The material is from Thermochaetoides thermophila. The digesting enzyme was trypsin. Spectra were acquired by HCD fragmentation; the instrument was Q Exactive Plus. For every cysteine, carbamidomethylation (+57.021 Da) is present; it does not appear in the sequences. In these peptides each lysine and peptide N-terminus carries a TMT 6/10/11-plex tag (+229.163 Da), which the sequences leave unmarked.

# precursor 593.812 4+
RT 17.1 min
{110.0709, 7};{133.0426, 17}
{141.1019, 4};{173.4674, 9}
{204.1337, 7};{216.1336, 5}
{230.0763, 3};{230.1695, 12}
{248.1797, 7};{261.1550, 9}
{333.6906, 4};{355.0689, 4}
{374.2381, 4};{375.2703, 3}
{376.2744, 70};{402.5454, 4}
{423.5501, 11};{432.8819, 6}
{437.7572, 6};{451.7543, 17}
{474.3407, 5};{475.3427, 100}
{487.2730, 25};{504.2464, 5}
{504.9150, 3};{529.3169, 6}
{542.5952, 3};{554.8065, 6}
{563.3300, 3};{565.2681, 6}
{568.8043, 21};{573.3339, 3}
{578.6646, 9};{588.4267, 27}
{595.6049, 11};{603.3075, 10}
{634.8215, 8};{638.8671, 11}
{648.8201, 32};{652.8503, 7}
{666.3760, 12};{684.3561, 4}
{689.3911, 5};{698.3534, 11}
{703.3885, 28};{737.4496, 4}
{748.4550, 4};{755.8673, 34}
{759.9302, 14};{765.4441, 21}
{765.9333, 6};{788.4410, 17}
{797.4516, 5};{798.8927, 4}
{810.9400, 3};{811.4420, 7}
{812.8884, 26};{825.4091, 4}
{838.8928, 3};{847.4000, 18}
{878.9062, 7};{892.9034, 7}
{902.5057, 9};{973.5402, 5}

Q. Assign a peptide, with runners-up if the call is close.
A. GIEHVHAYCVDNCLVK, 0.99

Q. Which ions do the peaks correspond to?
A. 110.0709 is immonium H, 133.0426 is immonium C(cam), 230.0763 is internal DN, 230.1695 is tag ion, 333.6906 is b4 2+, 376.2744 is y1, 432.8819 is b9 3+, 451.7543 is b6 2+, 475.3427 is y2, 487.2730 is b7 2+, 504.2464 is b11 3+, 529.3169 is b3, 568.8043 is b8 2+, 588.4267 is y3, 595.6049 is b13 3+, 648.8201 is b9 2+, 666.3760 is b4, 698.3534 is b10 2+, 737.4496 is a5, 748.4550 is y4, 755.8673 is b11 2+, 765.4441 is b5, 812.8884 is b12 2+, 892.9034 is b13 2+, 902.5057 is b6, 973.5402 is b7

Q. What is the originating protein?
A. UDP-N-acetylglucosamine diphosphorylase (CTHT_0058610, G0SCW5, Chaetomium thermophilum), residues 251 to 266.